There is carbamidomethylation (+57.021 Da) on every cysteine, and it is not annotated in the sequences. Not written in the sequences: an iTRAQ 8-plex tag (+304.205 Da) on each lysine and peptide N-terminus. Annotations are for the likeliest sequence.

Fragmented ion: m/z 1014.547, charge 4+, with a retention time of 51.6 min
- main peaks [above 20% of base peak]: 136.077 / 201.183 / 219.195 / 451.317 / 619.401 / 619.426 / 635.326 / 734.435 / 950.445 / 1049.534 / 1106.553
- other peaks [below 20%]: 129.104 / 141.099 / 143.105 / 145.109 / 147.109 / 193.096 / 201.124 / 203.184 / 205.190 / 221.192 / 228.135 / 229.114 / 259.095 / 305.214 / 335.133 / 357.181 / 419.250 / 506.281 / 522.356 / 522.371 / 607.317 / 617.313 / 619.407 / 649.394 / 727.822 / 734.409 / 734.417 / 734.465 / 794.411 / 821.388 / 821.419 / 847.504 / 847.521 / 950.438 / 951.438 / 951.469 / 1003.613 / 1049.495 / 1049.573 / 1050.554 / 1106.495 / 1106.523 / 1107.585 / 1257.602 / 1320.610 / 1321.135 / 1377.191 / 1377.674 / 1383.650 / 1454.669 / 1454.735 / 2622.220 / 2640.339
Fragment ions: y1 +K (451.317), y2 +A (522.356), y3 +P (619.407), y4 +D (734.435), y5 +I (847.521), y7 +GV (1003.613), b1 +N (419.250), b2 +S (506.281), b3 +E (635.326), b4 +W (821.419), b5 +E (950.445), b6 +V (1049.534), b7 +G (1106.553), b9 +YN (1383.650), b10 +A (1454.669), b17 2+ (1320.610), b18 2+ +L (1377.191), b3-H2O (617.313), b17-H2O (2622.220), NL internal (228.135), GYN internal (335.133), Imm-Y (136.077), intact tag (305.214)
Sequence: NSEWEVGYNAMTDKYENLVEAGVIDPAK
Estimated probability: 99%
Mods: only the fixed ones
Molecular formula: C159[13C]21H280N43[15N]3O57S
Backbone bonds with an ion: 17 of 27
Protein: RuBisCO large subunit-binding protein subunit alpha (Ahy_A03g016918, A0A445E4X3)
Taxon: Arachis hypogaea
Measured neutral mass: 4054.159 Da
Stretches of unproven order: Y8-N9, M11-N17, V19-A21, G22-V23

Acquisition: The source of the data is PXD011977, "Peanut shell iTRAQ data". The sample was obtained from Arachis hypogaea. Conditions of this sample: run type: fraction series; material: shell; extract: high-pH reversed-phase peptide fraction; itraq channels: mixed treatment conditions. The digesting enzyme was trypsin. MS used: TripleTOF 5600.